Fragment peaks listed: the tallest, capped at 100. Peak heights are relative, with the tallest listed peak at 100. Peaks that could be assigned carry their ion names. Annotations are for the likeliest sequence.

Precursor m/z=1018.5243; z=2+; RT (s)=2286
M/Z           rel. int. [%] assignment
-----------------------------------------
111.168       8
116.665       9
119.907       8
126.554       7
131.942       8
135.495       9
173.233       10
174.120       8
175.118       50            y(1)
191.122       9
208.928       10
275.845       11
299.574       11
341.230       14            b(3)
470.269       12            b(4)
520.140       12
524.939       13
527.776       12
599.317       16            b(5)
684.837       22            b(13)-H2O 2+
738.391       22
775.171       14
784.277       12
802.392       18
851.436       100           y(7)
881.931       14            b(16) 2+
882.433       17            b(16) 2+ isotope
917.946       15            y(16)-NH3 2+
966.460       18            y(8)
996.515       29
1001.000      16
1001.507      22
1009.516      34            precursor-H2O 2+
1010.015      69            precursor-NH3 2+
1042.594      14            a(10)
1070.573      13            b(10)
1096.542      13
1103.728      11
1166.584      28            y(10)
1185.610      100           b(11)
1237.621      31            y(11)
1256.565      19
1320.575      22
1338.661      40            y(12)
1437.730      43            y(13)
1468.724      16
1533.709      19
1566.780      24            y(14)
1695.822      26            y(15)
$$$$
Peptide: ALREEVTASIDNSYNVVR (prob. 99%)
Modified residues: none
Precursor mass error: +0.3 ppm
Intensity explained: 65%
Backbone bonds with an ion: 10 of 17

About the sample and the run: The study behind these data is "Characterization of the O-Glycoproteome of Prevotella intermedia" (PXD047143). This sample is of Prevotella intermedia ATCC 25611 = DSM 20706 origin. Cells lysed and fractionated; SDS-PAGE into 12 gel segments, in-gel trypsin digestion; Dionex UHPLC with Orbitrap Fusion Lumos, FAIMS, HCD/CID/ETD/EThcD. Conditions of this sample: strain: ATCC 25611. Enzymatic digestion was performed using trypsin. Tandem mass spectra were obtained on Orbitrap Fusion Lumos.